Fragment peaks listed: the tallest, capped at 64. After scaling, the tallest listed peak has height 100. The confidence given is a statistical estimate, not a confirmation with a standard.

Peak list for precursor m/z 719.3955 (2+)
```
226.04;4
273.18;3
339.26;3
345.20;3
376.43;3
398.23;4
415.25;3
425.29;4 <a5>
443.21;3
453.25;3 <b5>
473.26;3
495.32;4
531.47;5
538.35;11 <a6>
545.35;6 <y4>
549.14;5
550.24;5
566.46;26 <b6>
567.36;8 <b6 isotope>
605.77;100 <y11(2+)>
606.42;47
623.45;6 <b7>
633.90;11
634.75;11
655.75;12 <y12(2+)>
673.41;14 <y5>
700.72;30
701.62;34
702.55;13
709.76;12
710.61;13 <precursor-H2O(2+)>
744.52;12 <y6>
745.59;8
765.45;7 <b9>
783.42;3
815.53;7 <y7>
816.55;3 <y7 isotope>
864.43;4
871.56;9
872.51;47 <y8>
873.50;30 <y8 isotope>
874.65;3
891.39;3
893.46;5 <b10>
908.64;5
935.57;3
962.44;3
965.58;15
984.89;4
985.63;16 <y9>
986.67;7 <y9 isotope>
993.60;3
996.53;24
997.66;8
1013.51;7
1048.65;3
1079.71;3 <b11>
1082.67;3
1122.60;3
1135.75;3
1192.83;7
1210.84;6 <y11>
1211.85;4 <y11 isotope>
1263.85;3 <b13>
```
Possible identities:
1. AGVPQLGAAQE[+57.0215]LAR (75%)
Observed mass: 1436.776 Da

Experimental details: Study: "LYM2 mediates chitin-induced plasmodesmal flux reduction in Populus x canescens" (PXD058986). The sample analysed here came from Populus tremula x Populus alba. Sample conditions: strain: INRA 717-1B4; material: leaf; extract: chitin bead affinity pull-down, SDS-PAGE gel slice in-gel tryptic digest. Digest: trypsin. The instrument used was LTQ Orbitrap Velos. Low-resolution MS/MS; allow 0.5 m/z on fragment masses.